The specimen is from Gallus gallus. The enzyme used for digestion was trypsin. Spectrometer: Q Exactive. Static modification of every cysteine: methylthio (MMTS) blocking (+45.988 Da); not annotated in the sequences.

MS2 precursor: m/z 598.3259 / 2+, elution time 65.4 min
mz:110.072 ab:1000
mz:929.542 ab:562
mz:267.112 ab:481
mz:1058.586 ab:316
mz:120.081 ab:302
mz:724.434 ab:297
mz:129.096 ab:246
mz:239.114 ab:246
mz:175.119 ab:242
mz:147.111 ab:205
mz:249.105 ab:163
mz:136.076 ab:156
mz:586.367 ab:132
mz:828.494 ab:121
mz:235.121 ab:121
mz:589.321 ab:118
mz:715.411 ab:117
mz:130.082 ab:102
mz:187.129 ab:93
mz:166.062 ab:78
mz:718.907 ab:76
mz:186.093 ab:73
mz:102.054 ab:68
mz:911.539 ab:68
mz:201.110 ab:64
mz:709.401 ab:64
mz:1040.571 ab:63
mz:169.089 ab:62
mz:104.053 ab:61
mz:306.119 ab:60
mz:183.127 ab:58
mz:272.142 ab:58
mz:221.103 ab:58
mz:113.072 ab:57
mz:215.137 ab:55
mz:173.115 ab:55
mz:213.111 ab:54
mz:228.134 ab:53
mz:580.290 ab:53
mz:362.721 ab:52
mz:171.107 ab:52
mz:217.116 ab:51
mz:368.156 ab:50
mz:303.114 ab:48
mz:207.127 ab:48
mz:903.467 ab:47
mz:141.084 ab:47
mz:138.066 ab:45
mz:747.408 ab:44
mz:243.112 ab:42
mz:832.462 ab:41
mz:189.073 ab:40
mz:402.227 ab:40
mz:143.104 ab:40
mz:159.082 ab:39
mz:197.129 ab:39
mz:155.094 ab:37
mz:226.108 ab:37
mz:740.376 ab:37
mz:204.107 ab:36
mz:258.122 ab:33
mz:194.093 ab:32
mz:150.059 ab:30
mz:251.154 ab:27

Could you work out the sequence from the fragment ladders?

For the precursor at m/z 598.3259 in charge state 2+, the neutral mass is 1194.637 Da.

y ladder as read from the C-terminus, with water plus a proton (19.018) as the base:
y1 175.119: +156.101 = R
y? 586.367: +411.248 = a gap, not read here
y? 715.411: +129.044 = E
y? 828.494: +113.083 = L/I
y? 929.542: +101.048 = T
y? 1058.586: +129.044 = E
Intact peptide (MH+) less the final y ion: 137.06 = H

b series, N-terminal end first, starting from the mass of a proton (1.007):
b2 267.112: +266.105 = perhaps E + H (order unknown)
b3 368.156: +101.044 = T

So far the sequence reads HETLE[411.248 Da]R, with masses in place of the unread parts. Leu and Ile weigh the same, so both are written L.

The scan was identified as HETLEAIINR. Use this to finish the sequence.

AIIN accounts for the 411.248 gap (calc. 411.248).
Its calculated mass is 1194.636 Da, and the precursor gives 1194.637.

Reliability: 99%
Fragment assignments: 102.054 (imm E); 110.072 (imm H); 175.119 (y(1)); 197.129 (internal-TL-18); 215.137 (internal-TL); 228.134 (internal-IN); 239.114 (a(2)); 267.112 (b(2)); 368.156 (b(3)); 586.367 (y(5)); 589.321 (prec-18^2+); 715.411 (y(6)); 828.494 (y(7)); 911.539 (y(8)-18); 929.542 (y(8)); 1040.571 (y(9)-18); 1058.586 (y(9))